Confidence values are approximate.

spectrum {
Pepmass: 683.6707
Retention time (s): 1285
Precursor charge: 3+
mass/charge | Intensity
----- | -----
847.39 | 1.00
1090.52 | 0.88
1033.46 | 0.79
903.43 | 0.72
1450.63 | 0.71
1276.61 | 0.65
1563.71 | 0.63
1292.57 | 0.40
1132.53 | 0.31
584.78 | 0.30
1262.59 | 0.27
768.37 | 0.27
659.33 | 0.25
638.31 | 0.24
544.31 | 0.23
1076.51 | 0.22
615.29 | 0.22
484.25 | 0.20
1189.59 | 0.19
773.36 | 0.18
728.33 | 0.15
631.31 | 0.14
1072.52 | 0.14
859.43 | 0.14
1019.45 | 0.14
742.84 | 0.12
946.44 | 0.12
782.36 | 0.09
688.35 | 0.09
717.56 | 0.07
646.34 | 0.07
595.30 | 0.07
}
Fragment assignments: y16^2+ (847.39), y10 (1090.52), b17^2+ (903.43), y12 (1276.61), y14^2+ (768.37), y6 (659.33), y5 (544.31), y11 (1189.59), y10-H2O (1072.52), y13^2+ (688.35), y11^2+ (595.30)
Potential peptides:
* EILGTC(cam)VSVGC(pam)TVDGKDPK [more likely than not, 70%]
Neutral mass: 2047.990 Da

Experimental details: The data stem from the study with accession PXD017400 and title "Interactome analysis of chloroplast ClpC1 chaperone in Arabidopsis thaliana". Sample organism: Arabidopsis thaliana. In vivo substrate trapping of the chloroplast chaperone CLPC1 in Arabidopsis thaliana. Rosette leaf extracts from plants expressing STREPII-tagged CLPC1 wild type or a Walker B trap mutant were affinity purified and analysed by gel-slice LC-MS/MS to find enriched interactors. Experimental condition: material: rosette leaf, StrepTactin affinity eluate. The sample was digested using trypsin. These spectra were measured on Q Exactive.